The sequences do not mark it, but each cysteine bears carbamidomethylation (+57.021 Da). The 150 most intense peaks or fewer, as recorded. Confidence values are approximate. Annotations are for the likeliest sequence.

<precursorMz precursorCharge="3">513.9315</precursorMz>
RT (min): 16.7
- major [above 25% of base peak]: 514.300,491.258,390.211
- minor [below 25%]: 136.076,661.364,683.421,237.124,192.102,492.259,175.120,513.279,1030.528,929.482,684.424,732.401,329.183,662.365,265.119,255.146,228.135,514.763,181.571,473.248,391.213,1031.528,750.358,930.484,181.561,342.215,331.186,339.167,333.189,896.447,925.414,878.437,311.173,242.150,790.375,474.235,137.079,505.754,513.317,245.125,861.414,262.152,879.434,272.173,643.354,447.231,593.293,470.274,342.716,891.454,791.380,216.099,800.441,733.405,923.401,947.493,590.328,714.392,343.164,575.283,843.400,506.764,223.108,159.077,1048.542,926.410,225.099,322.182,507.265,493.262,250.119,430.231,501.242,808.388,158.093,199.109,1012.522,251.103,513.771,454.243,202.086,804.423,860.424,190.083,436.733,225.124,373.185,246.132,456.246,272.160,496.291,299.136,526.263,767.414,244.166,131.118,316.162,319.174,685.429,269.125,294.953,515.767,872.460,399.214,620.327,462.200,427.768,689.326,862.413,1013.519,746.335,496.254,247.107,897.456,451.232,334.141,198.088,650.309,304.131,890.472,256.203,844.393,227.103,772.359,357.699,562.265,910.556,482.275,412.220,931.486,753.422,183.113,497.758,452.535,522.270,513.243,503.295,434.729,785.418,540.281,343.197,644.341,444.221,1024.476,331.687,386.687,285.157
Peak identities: 136.076 -> imm. Y, 137.079 -> imm. Y isotope, 158.093 -> y_1-17, 159.077 -> int(TG), 175.120 -> y_1, 198.088 -> int(TGG-18), 216.099 -> int(TGG), 228.135 -> int(GK(+42.01)), 237.124 -> a_2, 242.150 -> int(AK(+42.01)), 244.166 -> int(K(+42.01)T-28), 245.125 -> y_2-17, 246.132 -> y_5(2+), 247.107 -> b_2-18, 262.152 -> y_2, 265.119 -> b_2, 272.160 -> int(K(+42.01)T), 304.131 -> b_3-18, 311.173 -> int(TGK(+42.01)-18), 316.162 -> y_3-17, 322.182 -> y_6-18(2+), 329.183 -> int(TGK(+42.01)), 331.186 -> y_6(2+), 331.687 -> y_6(2+) isotope, 333.189 -> y_3, 343.197 -> int(TAK(+42.01)), 357.699 -> y_7-18(2+), 373.185 -> y_4-17, 390.211 -> y_4, 391.213 -> y_4 isotope, 430.231 -> int(TGK(+42.01)T), 436.733 -> y_9-18(2+), 473.248 -> y_5-18, 474.235 -> b_4-18, 491.258 -> y_5, 492.259 -> y_5 isotope, 493.262 -> y_5 2nd isotope, 575.283 -> b_5-18, 593.293 -> b_5, 643.354 -> y_6-18, 644.341 -> y_6-17, 661.364 -> y_6, 662.365 -> y_6 isotope, 689.326 -> b_7-18, 714.392 -> y_7-18, 732.401 -> y_7, 733.405 -> y_7 isotope, 790.375 -> b_8-18, 791.380 -> b_8-18 isotope, 808.388 -> b_8, 861.414 -> b_9-18, 862.413 -> b_9-18 isotope, 872.460 -> y_9-18, 890.472 -> y_9, 929.482 -> y_10-18, 930.484 -> y_10-18 isotope, 931.486 -> y_10-18 2nd isotope, 947.493 -> y_10, 1030.528 -> y_11-18, 1031.528 -> y_11-18 isotope, 1048.542 -> y_11
Interpretation: YTGK(+42.01)TGGTAK(+42.01)TGASR (confidence 90%)
PTMs: acetylation on K4 and acetylation on K10
Molecular formula: C64H106N20O24
Species: Saccharomyces cerevisiae
Neutral mass: 1538.773 Da
Order taken from the database: Y1-T2, G3-K4, G7-T8

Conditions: Organism of origin: Saccharomyces cerevisiae. Recorded for this sample: material: cells; medium: medium lacking leucine and uracil. Enzyme: trypsin. Spectra were recorded on Orbitrap Eclipse using HCD fragmentation.